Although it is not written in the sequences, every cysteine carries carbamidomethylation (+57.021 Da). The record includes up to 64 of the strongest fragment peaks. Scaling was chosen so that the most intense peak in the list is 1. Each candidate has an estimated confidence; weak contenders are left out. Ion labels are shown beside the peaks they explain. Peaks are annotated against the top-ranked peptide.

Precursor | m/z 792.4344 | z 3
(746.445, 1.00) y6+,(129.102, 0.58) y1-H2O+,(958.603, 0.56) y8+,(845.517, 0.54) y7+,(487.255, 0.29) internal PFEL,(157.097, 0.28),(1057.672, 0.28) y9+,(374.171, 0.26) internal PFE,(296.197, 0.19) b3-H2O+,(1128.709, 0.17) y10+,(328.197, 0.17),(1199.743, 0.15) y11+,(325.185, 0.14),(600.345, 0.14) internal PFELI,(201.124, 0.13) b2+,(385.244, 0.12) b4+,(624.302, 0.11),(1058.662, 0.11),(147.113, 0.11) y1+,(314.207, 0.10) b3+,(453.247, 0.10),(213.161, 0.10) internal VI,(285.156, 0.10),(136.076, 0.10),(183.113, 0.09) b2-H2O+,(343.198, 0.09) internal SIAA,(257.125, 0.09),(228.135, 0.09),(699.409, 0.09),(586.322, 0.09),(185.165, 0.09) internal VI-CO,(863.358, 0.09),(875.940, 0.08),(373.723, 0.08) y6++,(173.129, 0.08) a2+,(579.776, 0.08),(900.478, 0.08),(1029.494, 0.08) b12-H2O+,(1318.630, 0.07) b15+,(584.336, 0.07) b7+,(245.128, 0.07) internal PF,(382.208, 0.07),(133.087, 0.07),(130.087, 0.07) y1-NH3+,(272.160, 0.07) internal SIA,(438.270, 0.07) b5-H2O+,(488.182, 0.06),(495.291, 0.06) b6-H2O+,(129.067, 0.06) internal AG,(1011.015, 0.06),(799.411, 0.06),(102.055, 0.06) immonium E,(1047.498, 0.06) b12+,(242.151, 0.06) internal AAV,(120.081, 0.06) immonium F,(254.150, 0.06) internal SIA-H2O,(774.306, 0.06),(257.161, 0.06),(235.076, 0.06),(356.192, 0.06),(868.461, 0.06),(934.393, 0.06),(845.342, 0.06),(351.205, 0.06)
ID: ISIAAGASAGM[Oxidation]TEAAVIVPFELIK - 0.99
Modified residues: oxidation on M11 | Theoretical neutral mass: 2374.2818 Da | Precursor error: -0.2 ppm | Explained intensity: 70% | Bonds covered: 12 of 23 | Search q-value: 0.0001 | Protein's organism: Saccharomyces cerevisiae

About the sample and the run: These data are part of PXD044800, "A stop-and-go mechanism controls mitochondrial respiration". Derived from Saccharomyces cerevisiae. The sample: material: mitochondria. Digested with trypsin. The measurements were made on Orbitrap Exploris 480.